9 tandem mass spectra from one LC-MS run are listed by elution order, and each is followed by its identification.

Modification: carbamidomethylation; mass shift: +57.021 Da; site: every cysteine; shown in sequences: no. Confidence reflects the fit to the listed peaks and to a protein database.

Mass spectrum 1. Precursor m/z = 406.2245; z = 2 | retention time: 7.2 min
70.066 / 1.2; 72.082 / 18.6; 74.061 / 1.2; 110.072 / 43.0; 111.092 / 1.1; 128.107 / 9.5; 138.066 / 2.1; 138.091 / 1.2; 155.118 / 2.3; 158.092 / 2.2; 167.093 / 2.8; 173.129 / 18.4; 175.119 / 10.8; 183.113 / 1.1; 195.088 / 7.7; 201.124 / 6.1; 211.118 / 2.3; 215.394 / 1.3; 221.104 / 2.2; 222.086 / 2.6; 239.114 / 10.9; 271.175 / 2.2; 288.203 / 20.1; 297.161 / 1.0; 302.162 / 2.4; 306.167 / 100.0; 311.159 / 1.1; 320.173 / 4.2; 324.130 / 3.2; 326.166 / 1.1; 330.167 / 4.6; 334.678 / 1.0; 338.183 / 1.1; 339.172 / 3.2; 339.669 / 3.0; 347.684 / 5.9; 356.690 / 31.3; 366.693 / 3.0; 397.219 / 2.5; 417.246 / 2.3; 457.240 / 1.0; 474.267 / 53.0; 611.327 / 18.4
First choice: VTHGELR (secure, 99%)
Molecular formula: C34H58N12O11
Explained intensity: 90%
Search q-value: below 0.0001
Measured neutral mass: 810.434 Da
Order not fixed by the main ion series: none
Marked peaks: 175.119 (y1), 288.203 (y2), 417.246 (y3), 474.267 (y4), 611.327 (y5), 306.167 (y5 2+), 356.690 (y6 2+), 201.124 (b2), 338.183 (b3), 158.092 (y1-NH3), 271.175 (y2-NH3), 457.240 (y4-NH3), 297.161 (y5-H2O 2+), 347.684 (y6-H2O 2+), 183.113 (b2-H2O), 320.173 (b3-H2O), 173.129 (a2), 397.219 (prec-H2O 2+), 167.093 (internal HG-CO), 195.088 (internal HG), 211.118 (internal TH-CO), 221.104 (internal TH-H2O), 239.114 (internal TH), 324.130 (internal HGE), 72.082 (immonium V), 74.061 (immonium T), 110.072 (immonium H)

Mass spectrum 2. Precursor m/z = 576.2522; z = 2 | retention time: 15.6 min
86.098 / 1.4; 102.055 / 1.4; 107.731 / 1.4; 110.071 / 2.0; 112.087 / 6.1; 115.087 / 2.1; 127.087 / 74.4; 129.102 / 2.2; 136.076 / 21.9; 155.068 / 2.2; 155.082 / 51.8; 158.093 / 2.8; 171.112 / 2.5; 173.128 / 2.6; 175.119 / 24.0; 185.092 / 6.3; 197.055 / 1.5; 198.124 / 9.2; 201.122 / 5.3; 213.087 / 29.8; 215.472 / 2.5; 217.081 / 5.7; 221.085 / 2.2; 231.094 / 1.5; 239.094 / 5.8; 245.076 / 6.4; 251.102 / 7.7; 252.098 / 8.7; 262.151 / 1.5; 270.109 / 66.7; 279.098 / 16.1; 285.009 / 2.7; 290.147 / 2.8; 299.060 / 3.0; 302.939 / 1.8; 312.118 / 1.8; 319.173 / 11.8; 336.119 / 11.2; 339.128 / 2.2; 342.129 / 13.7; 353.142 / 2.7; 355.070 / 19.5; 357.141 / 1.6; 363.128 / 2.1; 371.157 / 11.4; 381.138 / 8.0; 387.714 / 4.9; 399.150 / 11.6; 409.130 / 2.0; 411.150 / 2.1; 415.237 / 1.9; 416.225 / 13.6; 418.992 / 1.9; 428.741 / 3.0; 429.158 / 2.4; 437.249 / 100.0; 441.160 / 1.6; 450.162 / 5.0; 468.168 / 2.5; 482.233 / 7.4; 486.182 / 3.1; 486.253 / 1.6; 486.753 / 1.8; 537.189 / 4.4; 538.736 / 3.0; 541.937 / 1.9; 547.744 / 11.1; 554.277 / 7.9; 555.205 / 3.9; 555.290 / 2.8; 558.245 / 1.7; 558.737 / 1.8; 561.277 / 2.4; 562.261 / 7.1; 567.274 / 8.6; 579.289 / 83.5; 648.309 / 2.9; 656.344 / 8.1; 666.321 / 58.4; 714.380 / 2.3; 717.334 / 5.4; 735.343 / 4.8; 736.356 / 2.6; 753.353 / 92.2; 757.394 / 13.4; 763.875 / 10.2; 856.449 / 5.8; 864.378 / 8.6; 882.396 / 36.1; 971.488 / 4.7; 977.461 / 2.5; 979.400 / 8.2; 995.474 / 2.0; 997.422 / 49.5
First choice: GPDESSPYGSR (secure, 99%)
Molecular formula: C47H70N14O20
Explained intensity: 68%
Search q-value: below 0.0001
Measured neutral mass: 1150.490 Da
Order not fixed by the main ion series: none
Marked peaks: 175.119 (y1), 262.151 (y2), 319.173 (y3), 482.233 (y4), 579.289 (y5), 290.147 (y5 2+), 666.321 (y6), 753.353 (y7), 882.396 (y8), 997.422 (y9), 547.744 (y10 2+), 155.082 (b2), 270.109 (b3), 399.150 (b4), 486.182 (b5), 158.093 (y1-NH3), 561.277 (y5-H2O), 562.261 (y5-NH3), 648.309 (y6-H2O), 735.343 (y7-H2O), 864.378 (y8-H2O), 538.736 (y10-H2O 2+), 252.098 (b3-H2O), 381.138 (b4-H2O), 468.168 (b5-H2O), 555.205 (b6-H2O), 127.087 (a2), 371.157 (a4), 185.092 (internal SP), 213.087 (internal PD), 217.081 (internal ES), 245.076 (internal DE), 342.129 (internal PDE), 429.158 (internal PDES), 102.055 (immonium E), 112.087 (immonium R-NH3), 136.076 (immonium Y)

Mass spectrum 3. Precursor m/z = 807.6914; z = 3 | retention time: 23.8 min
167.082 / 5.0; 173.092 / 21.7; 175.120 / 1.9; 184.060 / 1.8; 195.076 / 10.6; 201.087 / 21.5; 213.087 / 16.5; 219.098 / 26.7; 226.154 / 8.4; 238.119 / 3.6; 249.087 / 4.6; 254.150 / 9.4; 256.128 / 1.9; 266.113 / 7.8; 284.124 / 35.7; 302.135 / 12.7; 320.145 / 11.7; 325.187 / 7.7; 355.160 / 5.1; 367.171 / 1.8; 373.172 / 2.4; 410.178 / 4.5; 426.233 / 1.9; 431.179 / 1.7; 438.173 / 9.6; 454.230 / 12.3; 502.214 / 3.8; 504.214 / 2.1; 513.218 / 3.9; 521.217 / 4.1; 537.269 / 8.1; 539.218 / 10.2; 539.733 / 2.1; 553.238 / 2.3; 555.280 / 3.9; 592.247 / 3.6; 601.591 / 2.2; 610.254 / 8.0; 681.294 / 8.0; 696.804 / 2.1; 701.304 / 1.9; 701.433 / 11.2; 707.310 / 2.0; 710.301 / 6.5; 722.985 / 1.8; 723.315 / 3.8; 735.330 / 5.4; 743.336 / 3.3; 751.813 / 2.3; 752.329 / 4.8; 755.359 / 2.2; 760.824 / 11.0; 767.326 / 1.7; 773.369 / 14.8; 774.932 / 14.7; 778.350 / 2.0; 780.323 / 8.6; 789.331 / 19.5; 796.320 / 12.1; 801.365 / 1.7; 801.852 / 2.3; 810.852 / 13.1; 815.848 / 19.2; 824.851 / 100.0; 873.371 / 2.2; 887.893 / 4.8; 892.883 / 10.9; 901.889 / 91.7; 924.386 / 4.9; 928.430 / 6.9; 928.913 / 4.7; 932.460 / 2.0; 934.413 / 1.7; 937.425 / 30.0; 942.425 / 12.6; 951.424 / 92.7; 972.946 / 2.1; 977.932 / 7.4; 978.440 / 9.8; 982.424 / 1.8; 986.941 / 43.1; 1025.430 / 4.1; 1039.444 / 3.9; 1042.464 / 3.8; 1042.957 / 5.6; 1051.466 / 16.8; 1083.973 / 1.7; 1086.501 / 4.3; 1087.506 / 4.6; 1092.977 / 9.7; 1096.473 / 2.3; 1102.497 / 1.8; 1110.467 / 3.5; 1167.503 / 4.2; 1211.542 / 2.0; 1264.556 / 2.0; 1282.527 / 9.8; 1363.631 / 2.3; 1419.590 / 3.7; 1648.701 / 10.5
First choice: GAGDHTAADQTAADHTGAPGVAETAE (secure, 99%)
Molecular formula: C97H149N31O42
Explained intensity: 73%
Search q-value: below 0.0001
Measured neutral mass: 2420.052 Da
Order not fixed by the main ion series: G1-H5, A25-E26
Marked peaks: 219.098 (y2), 320.145 (y3), 773.369 (y8), 438.173 (b5), 539.218 (b6), 610.254 (b7), 681.294 (b8), 796.320 (b9), 924.386 (b10), 1025.430 (b11), 513.218 (b11 2+), 1096.473 (b12), 1167.503 (b13), 1282.527 (b14), 1419.590 (b15), 710.301 (b15 2+), 760.824 (b16 2+), 789.331 (b17 2+), 1648.701 (b18), 824.851 (b18 2+), 873.371 (b19 2+), 901.889 (b20 2+), 951.424 (b21 2+), 986.941 (b22 2+), 1051.466 (b23 2+), 201.087 (y2-H2O), 302.135 (y3-H2O), 431.179 (y4-H2O), 502.214 (y5-H2O), 755.359 (y8-H2O), 521.217 (b6-H2O), 592.247 (b7-H2O), 504.214 (b11-H2O 2+), 539.733 (b12-H2O 2+), 751.813 (b16-H2O 2+), 780.323 (b17-H2O 2+), 815.848 (b18-H2O 2+), 892.883 (b20-H2O 2+), 942.425 (b21-H2O 2+), 977.932 (b22-H2O 2+), 978.440 (b22-NH3 2+), 1042.464 (b23-H2O 2+), 1042.957 (b23-NH3 2+), 1092.977 (b24-H2O 2+), 410.178 (a5), 173.092 (internal TA), 254.150 (internal PGV), 325.187 (internal APGV), 367.171 (internal HTGA), 373.172 (internal AETA), 454.230 (internal PGVAE), 555.280 (internal PGVAET)

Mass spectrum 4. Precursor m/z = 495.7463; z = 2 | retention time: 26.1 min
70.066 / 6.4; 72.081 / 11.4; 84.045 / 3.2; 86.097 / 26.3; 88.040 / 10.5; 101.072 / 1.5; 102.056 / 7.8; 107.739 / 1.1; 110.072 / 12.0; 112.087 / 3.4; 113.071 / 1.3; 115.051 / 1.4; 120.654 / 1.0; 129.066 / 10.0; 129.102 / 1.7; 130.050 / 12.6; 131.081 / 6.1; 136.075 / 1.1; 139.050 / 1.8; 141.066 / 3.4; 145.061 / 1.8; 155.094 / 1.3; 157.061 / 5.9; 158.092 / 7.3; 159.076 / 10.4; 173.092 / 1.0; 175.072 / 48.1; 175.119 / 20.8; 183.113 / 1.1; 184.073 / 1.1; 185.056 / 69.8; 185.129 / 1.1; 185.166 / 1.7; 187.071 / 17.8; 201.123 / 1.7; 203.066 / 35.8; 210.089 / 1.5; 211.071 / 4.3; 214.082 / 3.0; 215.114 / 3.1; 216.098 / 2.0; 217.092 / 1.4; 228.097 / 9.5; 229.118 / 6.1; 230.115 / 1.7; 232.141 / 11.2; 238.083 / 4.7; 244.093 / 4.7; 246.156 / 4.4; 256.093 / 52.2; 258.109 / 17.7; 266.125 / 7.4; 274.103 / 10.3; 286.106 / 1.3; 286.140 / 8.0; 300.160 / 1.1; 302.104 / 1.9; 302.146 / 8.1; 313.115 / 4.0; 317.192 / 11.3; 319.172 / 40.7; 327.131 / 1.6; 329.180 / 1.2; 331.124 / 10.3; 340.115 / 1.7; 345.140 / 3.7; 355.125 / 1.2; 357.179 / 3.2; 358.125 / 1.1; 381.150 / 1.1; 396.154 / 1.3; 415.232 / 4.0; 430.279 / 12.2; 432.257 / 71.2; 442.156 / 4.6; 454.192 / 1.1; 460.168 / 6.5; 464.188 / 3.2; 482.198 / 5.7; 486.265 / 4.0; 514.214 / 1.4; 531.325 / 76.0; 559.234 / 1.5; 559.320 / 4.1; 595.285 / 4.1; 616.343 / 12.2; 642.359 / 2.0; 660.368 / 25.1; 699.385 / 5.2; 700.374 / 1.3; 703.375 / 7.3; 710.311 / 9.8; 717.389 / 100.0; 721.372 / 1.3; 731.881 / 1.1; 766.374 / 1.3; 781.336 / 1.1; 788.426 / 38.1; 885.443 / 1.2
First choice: DSAGEVLSGR (secure, 99%)
Molecular formula: C39H67N13O17
Explained intensity: 81%
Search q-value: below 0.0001
Measured neutral mass: 989.478 Da
Order not fixed by the main ion series: D1-S2
Marked peaks: 175.119 (y1), 232.141 (y2), 319.172 (y3), 432.257 (y4), 531.325 (y5), 660.368 (y6), 717.389 (y7), 788.426 (y8), 203.066 (b2), 274.103 (b3), 331.124 (b4), 460.168 (b5), 559.234 (b6), 158.092 (y1-NH3), 215.114 (y2-NH3), 302.146 (y3-NH3), 415.232 (y4-NH3), 642.359 (y6-H2O), 699.385 (y7-H2O), 185.056 (b2-H2O), 256.093 (b3-H2O), 313.115 (b4-H2O), 442.156 (b5-H2O), 88.040 (a1), 175.072 (a2), 101.072 (internal AG-CO), 129.066 (internal AG), 131.081 (internal SA-CO), 141.066 (internal SA-H2O), 145.061 (internal SG), 159.076 (internal SA), 183.113 (internal LS-H2O), 187.071 (internal GE), 201.123 (internal LS), 216.098 (internal SAG), 229.118 (internal EV), 258.109 (internal AGE), 286.140 (internal GEV), 345.140 (internal SAGE), 357.179 (internal AGEV), 72.081 (immonium V), 84.045 (immonium E-H2O), 86.097 (immonium L/I), 102.056 (immonium E), 112.087 (immonium R-NH3)

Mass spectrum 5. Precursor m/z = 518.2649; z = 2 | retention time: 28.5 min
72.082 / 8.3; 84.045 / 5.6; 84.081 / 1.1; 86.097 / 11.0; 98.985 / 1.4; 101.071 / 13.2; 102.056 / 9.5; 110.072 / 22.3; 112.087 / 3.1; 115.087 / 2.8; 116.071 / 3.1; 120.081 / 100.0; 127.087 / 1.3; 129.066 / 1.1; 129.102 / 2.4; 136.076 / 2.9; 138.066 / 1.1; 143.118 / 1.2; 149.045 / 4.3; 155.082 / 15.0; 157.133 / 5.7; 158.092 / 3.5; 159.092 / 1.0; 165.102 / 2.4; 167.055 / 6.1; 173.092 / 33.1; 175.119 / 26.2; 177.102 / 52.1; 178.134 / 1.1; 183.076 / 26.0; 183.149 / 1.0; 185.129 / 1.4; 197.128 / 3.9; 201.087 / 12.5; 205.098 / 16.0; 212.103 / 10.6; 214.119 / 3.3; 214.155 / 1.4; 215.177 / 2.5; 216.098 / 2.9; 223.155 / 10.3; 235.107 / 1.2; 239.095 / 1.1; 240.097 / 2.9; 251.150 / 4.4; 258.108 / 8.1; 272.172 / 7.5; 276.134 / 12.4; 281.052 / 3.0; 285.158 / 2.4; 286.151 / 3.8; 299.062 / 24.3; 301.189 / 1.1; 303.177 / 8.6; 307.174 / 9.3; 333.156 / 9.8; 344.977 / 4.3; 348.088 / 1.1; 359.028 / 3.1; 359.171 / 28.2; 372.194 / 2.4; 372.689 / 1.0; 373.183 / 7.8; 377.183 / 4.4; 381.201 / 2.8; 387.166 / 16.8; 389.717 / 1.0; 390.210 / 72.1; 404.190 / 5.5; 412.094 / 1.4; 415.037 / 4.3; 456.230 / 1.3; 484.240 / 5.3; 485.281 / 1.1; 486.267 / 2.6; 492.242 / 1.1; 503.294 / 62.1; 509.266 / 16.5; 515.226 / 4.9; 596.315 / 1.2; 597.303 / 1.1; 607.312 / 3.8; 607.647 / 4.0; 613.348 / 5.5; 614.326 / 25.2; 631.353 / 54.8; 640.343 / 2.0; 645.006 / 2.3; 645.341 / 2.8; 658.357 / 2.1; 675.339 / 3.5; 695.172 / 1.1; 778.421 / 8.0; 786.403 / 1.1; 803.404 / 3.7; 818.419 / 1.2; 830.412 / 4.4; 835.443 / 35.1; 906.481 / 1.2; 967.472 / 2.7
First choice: EAGFQISQR (secure, 99%)
Molecular formula: C44H70N14O15
Explained intensity: 71%
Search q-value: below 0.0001
Measured neutral mass: 1034.515 Da
Order not fixed by the main ion series: none
Marked peaks: 175.119 (y1), 303.177 (y2), 390.210 (y3), 503.294 (y4), 631.353 (y5), 778.421 (y6), 389.717 (y6 2+), 835.443 (y7), 906.481 (y8), 201.087 (b2), 258.108 (b3), 158.092 (y1-NH3), 286.151 (y2-NH3), 373.183 (y3-NH3), 485.281 (y4-H2O), 486.267 (y4-NH3), 613.348 (y5-H2O), 614.326 (y5-NH3), 307.174 (y5-H2O 2+), 381.201 (y6-NH3 2+), 818.419 (y7-NH3), 183.076 (b2-H2O), 240.097 (b3-H2O), 387.166 (b4-H2O), 515.226 (b5-H2O), 102.056 (a1), 173.092 (a2), 129.066 (internal AG), 177.102 (internal GF-CO), 205.098 (internal GF), 216.098 (internal SQ), 276.134 (internal FQ), 333.156 (internal GFQ), 404.190 (internal AGFQ), 84.045 (immonium E-H2O), 86.097 (immonium L/I), 101.071 (immonium Q), 112.087 (immonium R-NH3), 120.081 (immonium F)

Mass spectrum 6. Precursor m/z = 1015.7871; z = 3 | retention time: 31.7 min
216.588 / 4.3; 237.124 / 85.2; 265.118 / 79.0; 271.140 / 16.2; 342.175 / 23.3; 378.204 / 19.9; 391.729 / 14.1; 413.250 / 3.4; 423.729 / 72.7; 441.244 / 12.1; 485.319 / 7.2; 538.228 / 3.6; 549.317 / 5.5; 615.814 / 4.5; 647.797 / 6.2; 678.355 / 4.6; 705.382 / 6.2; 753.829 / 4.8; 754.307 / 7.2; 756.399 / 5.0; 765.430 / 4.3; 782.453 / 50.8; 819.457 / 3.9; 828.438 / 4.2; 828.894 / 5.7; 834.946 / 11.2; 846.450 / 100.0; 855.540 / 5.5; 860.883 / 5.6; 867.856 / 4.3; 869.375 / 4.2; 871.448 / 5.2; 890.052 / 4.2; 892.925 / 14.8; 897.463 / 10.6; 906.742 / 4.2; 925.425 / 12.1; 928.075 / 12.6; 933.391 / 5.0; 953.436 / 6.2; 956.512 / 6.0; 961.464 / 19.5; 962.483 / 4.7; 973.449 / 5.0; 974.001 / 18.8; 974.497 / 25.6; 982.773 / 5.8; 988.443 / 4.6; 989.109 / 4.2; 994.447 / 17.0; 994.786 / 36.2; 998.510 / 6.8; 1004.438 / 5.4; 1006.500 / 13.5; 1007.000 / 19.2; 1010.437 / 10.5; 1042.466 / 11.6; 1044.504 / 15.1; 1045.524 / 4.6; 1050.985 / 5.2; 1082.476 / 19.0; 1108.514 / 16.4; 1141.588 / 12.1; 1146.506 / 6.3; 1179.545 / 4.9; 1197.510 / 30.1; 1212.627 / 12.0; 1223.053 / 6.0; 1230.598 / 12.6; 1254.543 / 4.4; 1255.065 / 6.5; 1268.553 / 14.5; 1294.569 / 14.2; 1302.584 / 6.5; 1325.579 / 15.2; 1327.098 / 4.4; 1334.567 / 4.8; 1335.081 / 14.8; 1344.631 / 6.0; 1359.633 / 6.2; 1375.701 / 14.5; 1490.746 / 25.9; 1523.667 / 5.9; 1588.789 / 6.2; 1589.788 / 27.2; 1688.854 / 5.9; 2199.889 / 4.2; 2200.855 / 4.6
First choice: TYICSEKAEDAGPTNNWM[Oxidation]DPAEM[Oxidation]RVK (secure, 99%)
Molecular formula: C127H197N35O46S3
Explained intensity: 60%
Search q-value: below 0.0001
Measured neutral mass: 3044.339 Da
Order not fixed by the main ion series: T1-Y2, S5-E6, K7-A8, P13-T14, P20-A21, M23-K26
Marked peaks: 549.317 (y4), 678.355 (y5), 846.450 (y7), 423.729 (y7 2+), 961.464 (y8), 1108.514 (y9), 1294.569 (y10), 647.797 (y10 2+), 860.883 (y14 2+), 1146.506 (y20 2+), 1254.543 (y22 2+), 1334.567 (y23 2+), 890.052 (y23 3+), 265.118 (b2), 378.204 (b3), 538.228 (b4), 754.307 (b6), 953.436 (b8), 1082.476 (b9), 1197.510 (b10), 1268.553 (b11), 1325.579 (b12), 1523.667 (b14), 2199.889 (b19), 485.319 (y4-CH4SO), 782.453 (y7-CH4SO), 828.438 (y7-H2O), 391.729 (y7-CH4SO 2+), 1230.598 (y10-CH4SO), 1344.631 (y11-CH4SO), 828.894 (y14-CH4SO 2+), 973.449 (y17-H2O 2+), 753.829 (b14-NH3 2+), 867.856 (b16-NH3 2+), 237.124 (a2), 994.447 (prec-CH4SO 3+), 994.786 (prec-CH4SO 3+ 13C)

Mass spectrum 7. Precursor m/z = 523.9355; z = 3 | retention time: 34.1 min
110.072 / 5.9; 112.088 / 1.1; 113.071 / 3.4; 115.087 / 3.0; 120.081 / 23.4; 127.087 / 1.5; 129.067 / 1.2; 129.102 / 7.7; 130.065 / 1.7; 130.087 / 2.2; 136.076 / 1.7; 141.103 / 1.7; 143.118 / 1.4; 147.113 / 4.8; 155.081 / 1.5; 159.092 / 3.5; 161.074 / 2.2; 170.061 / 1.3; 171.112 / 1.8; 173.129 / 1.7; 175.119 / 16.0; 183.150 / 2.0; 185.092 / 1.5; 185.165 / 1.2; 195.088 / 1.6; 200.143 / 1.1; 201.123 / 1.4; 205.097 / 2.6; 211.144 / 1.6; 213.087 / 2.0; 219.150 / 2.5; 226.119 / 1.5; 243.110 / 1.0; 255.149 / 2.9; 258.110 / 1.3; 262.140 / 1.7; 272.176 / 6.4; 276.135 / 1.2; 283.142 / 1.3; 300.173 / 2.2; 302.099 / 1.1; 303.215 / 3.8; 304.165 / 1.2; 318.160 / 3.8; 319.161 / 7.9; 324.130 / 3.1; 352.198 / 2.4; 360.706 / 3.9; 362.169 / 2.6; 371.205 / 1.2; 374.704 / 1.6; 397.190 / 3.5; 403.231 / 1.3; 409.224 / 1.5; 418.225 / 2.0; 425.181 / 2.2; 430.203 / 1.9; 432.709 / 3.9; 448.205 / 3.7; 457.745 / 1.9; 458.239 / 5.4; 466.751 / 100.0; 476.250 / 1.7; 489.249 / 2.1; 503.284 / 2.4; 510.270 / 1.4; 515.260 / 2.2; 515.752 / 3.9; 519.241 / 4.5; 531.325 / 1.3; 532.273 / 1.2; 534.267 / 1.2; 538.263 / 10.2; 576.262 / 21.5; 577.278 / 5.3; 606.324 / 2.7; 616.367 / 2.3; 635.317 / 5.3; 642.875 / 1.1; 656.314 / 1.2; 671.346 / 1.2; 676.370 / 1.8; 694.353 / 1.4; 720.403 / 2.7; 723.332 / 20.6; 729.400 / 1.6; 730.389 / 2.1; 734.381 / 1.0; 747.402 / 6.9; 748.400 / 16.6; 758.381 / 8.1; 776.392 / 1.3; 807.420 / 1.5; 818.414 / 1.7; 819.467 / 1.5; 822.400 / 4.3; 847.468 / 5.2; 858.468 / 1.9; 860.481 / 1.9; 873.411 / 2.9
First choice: LTHGEPLVFGAEGDK (secure, 99%)
Molecular formula: C70H108N18O23
Explained intensity: 39%
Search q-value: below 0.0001
Measured neutral mass: 1568.785 Da
Order not fixed by the main ion series: L1-H3
Marked peaks: 147.113 (y1), 262.140 (y2), 319.161 (y3), 448.205 (y4), 519.241 (y5), 576.262 (y6), 723.332 (y7), 362.169 (y7 2+), 822.400 (y8), 352.198 (b3), 409.224 (b4), 538.263 (b5), 635.317 (b6), 318.160 (b6 2+), 748.400 (b7), 374.704 (b7 2+), 847.468 (b8), 129.102 (y1-H2O), 130.087 (y1-NH3), 730.389 (b7-H2O), 510.270 (a5), 720.403 (a7), 819.467 (a8), 258.110 (internal GAE), 276.135 (internal FGA), 302.099 (internal EGD), 304.165 (internal VFG), 324.130 (internal HGE), 425.181 (internal THGE), 110.072 (immonium H), 120.081 (immonium F)

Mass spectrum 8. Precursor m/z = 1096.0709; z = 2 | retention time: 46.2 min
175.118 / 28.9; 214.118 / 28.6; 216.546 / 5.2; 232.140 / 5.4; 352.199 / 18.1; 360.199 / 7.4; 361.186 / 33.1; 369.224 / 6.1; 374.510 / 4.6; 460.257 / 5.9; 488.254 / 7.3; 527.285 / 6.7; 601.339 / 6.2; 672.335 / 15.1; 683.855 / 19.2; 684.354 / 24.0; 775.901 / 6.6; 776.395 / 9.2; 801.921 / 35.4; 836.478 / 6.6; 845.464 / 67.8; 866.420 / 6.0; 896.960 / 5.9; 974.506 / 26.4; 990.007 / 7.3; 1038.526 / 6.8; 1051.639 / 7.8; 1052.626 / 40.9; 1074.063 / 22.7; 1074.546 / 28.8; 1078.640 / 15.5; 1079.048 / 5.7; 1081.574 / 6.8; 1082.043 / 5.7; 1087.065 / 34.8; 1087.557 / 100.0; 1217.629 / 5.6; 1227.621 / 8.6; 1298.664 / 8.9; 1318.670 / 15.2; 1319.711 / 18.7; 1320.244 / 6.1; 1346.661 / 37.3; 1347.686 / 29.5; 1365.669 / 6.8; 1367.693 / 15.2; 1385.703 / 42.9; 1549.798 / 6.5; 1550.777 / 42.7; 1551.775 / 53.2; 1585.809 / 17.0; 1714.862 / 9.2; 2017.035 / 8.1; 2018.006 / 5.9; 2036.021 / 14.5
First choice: VNFVETVSANREPFIQQGR (secure, 99%)
Molecular formula: C96H151N29O30
Explained intensity: 54%
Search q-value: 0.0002
Measured neutral mass: 2190.127 Da
Order not fixed by the main ion series: V1-N2, T6-R11, P13-F14
Marked peaks: 175.118 (y1), 232.140 (y2), 360.199 (y3), 488.254 (y4), 601.339 (y5), 845.464 (y7), 974.506 (y8), 801.921 (y14 2+), 214.118 (b2), 361.186 (b3), 460.257 (b4), 1217.629 (b11), 1346.661 (b12), 1227.621 (y10-NH3), 1298.664 (y11-NH3), 1385.703 (y12-NH3), 1585.809 (y14-NH3), 1714.862 (y15-NH3), 672.335 (b6-H2O), 1318.670 (a12), 1087.065 (prec-H2O 2+), 1087.557 (prec-NH3 2+)

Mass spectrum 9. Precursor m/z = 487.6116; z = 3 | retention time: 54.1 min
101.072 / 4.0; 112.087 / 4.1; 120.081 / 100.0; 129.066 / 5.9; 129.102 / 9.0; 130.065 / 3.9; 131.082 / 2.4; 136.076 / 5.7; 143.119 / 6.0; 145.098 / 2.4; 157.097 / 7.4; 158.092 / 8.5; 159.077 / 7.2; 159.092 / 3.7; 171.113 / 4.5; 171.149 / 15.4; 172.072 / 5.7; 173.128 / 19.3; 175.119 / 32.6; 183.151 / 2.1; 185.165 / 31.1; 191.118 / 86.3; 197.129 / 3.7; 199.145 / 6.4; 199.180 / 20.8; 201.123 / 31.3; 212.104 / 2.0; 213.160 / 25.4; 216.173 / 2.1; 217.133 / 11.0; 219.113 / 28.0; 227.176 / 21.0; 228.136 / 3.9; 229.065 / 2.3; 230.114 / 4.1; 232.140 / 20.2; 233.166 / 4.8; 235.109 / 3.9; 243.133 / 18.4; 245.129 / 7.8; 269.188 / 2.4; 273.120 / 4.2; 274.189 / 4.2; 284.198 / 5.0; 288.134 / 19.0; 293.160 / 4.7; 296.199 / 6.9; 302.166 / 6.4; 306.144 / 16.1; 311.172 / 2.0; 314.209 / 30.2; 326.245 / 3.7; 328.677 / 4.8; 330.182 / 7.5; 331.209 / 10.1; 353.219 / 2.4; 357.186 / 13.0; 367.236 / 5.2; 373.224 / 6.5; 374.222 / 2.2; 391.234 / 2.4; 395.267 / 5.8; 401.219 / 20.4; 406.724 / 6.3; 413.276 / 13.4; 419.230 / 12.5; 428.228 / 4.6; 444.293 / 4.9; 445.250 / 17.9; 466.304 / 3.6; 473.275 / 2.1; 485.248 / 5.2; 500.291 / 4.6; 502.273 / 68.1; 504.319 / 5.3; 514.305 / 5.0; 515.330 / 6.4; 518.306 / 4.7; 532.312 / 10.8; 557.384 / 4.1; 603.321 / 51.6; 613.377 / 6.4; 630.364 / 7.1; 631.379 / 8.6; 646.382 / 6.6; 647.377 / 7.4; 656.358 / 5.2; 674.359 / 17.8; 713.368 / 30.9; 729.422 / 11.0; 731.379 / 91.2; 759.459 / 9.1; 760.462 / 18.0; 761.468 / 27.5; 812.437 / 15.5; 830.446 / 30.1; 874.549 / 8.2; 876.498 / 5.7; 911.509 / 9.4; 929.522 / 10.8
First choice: AFSLIVVGATGNVGR (secure, 99%)
Molecular formula: C65H109N19O19
Explained intensity: 81%
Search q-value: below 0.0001
Measured neutral mass: 1459.813 Da
Order not fixed by the main ion series: A1-F2
Marked peaks: 175.119 (y1), 232.140 (y2), 331.209 (y3), 445.250 (y4), 502.273 (y5), 603.321 (y6), 302.166 (y6 2+), 674.359 (y7), 731.379 (y8), 830.446 (y9), 929.522 (y10), 219.113 (b2), 306.144 (b3), 419.230 (b4), 532.312 (b5), 631.379 (b6), 158.092 (y1-NH3), 428.228 (y4-NH3), 485.248 (y5-NH3), 293.160 (y6-H2O 2+), 328.677 (y7-H2O 2+), 713.368 (y8-H2O), 357.186 (y8-H2O 2+), 812.437 (y9-H2O), 406.724 (y9-H2O 2+), 911.509 (y10-H2O), 288.134 (b3-H2O), 401.219 (b4-H2O), 514.305 (b5-H2O), 613.377 (b6-H2O), 191.118 (a2), 391.234 (a4), 504.319 (a5), 101.072 (internal GA-CO), 129.066 (internal GA), 129.102 (internal VG-CO), 131.082 (internal TG-CO), 157.097 (internal VG), 159.077 (internal TG), 171.149 (internal VV-CO), 172.072 (internal GN), 173.128 (internal SL-CO), 185.165 (internal IV-CO), 199.145 (internal VV), 199.180 (internal LI-CO), 201.123 (internal SL), 212.104 (internal GAT-H2O), 213.160 (internal IV), 227.176 (internal LI), 228.136 (internal VGA), 230.114 (internal GAT), 235.109 (internal FS), 273.120 (internal TGN), 296.199 (internal SLI-H2O), 314.209 (internal SLI), 326.245 (internal LIV), 413.276 (internal SLIV), 112.087 (immonium R-NH3), 120.081 (immonium F)

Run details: Sample from Frankia alni ACN14a. Sample details: strain: ACN14a. Proteolytic enzyme: trypsin. Mass spectrometer: Q Exactive.